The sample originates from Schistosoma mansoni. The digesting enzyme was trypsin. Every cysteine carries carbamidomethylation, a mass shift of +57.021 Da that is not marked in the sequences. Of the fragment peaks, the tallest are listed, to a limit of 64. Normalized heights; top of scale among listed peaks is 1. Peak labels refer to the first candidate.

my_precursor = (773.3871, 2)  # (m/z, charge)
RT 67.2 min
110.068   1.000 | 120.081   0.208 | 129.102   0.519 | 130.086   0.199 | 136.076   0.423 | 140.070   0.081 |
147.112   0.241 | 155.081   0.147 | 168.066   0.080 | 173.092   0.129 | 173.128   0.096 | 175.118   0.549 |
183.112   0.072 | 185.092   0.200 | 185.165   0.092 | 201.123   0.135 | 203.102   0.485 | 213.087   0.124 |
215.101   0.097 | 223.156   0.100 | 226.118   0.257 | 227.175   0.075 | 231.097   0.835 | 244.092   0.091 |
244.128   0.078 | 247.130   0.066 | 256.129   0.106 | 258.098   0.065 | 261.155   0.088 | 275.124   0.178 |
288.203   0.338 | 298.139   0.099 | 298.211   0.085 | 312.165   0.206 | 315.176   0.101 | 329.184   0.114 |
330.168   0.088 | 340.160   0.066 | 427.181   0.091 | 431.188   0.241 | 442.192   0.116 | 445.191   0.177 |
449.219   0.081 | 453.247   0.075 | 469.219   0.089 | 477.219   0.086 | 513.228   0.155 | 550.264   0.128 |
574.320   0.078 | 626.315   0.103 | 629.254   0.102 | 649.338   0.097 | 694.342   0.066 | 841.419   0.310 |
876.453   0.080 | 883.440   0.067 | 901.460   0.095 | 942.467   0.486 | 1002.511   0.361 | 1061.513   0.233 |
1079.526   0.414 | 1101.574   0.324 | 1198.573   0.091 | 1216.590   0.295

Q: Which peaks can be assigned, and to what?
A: 147.11: y1 +K | 574.32: y5 | 901.46: y8 +EPT | 1002.51: y9 +T | 1101.57: y10 +V | 1216.59: y11 +D | 231.10: b2 +TE | 330.17: b3 +V | 445.19: b4 +D | 129.10: y1-H2O | 130.09: y1-NH3 | 883.44: y8-H2O | 1198.57: y11-H2O | 649.34: y12-H2O(2+) | 213.09: b2-H2O | 427.18: b4-H2O | 203.10: a2 | 442.19: internal EPTN | 513.23: internal PTNEA | 626.32: internal PTNEAL

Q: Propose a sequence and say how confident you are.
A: TEVDVTEPTNEALK
Estimated confidence: firm
Also possible: none in contention
Apparently also in the isolation window: ATATTPQNLVTGMNK, 2+, precursor 773.90. Ions: 173.09: b2 | 244.13: b3 | 261.16: y2 | 449.22: y4 | 550.26: y5 | 876.45: y8